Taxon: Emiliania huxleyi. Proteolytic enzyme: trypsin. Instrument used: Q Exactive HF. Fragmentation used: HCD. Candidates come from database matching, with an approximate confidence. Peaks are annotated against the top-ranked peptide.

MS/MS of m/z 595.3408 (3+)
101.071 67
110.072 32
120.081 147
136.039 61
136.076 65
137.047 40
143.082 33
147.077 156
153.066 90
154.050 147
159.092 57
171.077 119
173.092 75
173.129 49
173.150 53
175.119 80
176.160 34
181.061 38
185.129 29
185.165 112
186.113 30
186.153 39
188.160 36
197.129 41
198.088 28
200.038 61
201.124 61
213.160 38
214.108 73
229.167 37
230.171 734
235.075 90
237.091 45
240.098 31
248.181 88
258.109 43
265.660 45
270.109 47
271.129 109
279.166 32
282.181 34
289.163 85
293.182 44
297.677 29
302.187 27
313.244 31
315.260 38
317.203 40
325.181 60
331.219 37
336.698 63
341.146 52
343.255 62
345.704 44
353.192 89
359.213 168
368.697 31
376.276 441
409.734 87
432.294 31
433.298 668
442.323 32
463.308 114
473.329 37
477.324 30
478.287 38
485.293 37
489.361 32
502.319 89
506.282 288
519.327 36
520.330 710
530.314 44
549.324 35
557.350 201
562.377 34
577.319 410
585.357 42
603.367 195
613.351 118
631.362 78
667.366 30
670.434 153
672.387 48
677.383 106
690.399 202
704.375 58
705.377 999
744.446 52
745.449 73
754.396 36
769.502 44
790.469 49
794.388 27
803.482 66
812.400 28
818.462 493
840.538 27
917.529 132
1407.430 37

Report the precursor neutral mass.
It is 1783.001 Da, since (m/z − 1.00728) × 3 gives that value.

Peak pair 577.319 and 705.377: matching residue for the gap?
The gap equals 128.058 and corresponds to glutamine (Q), which has a residue mass of 128.059.

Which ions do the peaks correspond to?
376.276 [y1 +K(tmt)]; 433.298 [y2 +G]; 520.330 [y3 +S]; 667.366 [y4 +M(ox)]; 754.396 [y5 +S]; 359.213 [b1 +(tmt)-E]; 506.282 [b2 +F]; 577.319 [b3 +A]; 705.377 [b4 +Q]; 818.462 [b5 +L]; 917.529 [b6 +V]; 502.319 [y3-H2O]; 603.367 [y4-CH4SO]; 325.181 [y4-H2O++]; 690.399 [y5-CH4SO]; 368.697 [y5-H2O++]; 803.482 [y6-CH4SO]; 331.219 [a1]; 478.287 [a2]; 549.324 [a3]; 677.383 [a4]; 790.469 [a5]; 173.129 [int LS-CO]; 185.165 [int LV-CO]; 201.124 [int LS]; 213.160 [int LV]; 235.075 [int SM(ox)]; 101.071 [immonium Q]; 120.081 [immonium F]; 230.171 [cleaved tag]

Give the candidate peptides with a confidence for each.
(tmt)-EFAQLVLSM(ox)SGK(tmt) (99%)

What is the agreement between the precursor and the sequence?
The computed m/z is 595.3391; the error is therefore +2.8 ppm.

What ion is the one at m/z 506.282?
The peak at m/z 506.282 is the ion b2, which here means the first 2 residues (EF), charge 1+.

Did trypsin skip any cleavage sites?
None were missed.

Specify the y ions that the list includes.
y1, y2, y3, y4 and y5.